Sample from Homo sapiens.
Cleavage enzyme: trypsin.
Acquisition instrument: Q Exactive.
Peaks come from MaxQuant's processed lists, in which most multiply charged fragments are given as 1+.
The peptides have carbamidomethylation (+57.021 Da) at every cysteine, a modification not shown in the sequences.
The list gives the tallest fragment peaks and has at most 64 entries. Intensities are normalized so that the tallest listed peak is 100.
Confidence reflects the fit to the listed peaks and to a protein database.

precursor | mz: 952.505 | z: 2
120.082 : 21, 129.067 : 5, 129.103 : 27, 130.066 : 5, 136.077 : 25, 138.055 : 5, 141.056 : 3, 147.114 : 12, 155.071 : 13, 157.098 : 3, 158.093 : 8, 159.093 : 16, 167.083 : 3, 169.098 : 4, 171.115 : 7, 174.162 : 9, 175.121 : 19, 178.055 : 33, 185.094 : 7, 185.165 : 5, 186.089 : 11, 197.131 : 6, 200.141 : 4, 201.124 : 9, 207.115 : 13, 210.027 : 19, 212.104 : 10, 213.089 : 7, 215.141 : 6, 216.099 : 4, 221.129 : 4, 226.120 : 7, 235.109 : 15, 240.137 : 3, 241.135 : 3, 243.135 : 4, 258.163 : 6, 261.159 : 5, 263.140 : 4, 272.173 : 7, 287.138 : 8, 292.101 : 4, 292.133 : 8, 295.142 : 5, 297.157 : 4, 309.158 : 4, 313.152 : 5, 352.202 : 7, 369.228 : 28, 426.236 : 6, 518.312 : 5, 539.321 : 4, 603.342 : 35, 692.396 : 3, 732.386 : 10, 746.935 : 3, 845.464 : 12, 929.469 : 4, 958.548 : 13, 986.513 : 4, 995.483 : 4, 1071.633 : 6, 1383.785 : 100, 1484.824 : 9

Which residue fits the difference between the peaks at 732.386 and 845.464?
Spacing 113.078 -> leucine or isoleucine (L/I), residue mass 113.084.

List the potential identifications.
SFGQTPSQLLIEPHPPR, high

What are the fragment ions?
1383.785 (y12) | 603.342 (y5) | 369.228 (y3) | 120.082 (imm. F) | 175.121 (y1) | 235.109 (b2) | 207.115 (a2) | 958.548 (y8) | 845.464 (y7) | 186.089 (int(GQ)) | 732.386 (y6) | 1484.824 (y13) | 292.133 (b3) | 158.093 (y1-NH3) | 287.138 (int(GQT)) | 352.202 (y3-NH3) | 272.173 (y2) | 185.094 (int(PS)) | 215.141 (int(IE-CO)) | 426.236 (int(PSQL)) | 1071.633 (y9) | 295.142 (int(PSQ-H2O)) | 313.152 (int(PSQ)) | 216.099 (int(SQ)) | 243.135 (int(IE)) | 539.321 (int(PSQLL)) | 167.083 (int(PS-H2O)) | 692.396 (y12²⁺) | 157.098 (int(PS-CO))